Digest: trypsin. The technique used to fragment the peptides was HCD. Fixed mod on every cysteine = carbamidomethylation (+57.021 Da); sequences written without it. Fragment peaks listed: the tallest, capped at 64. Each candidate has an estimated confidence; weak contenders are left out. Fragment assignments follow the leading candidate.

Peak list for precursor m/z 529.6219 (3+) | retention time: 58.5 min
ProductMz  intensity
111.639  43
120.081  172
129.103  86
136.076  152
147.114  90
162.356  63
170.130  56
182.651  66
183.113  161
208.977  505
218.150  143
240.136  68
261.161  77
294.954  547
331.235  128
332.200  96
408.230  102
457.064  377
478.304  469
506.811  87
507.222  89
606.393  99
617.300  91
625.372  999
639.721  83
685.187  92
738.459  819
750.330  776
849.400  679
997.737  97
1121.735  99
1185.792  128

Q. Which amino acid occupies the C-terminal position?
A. It is lysine (K).

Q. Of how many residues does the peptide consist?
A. A total of 13 residues.

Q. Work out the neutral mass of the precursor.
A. Subtract 1.00728 from the m/z and multiply the result by 3: 1585.844 Da.

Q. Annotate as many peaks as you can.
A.
imm. F: 120.081
y1-H2O+: 129.103
imm. Y: 136.076
y1+: 147.114
y2+: 218.150
b2-H2O+: 240.136
int. LF: 261.161
y3+: 331.235
int. FLA: 332.200
int. LFF: 408.230
y4+: 478.304
b5-H2O+: 617.300
y5+: 625.372
y6+: 738.459
b6+: 750.330
b7+: 849.400

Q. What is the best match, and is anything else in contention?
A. KEVYDDVLFFLAK
Reliability: very strong

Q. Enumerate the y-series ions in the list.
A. y1, y2, y3, y4, y5 and y6.

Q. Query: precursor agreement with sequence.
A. The m/z calculates to 529.6203, so the error is +2.9 ppm.

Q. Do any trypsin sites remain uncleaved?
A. 1, on the C-terminal side of K1.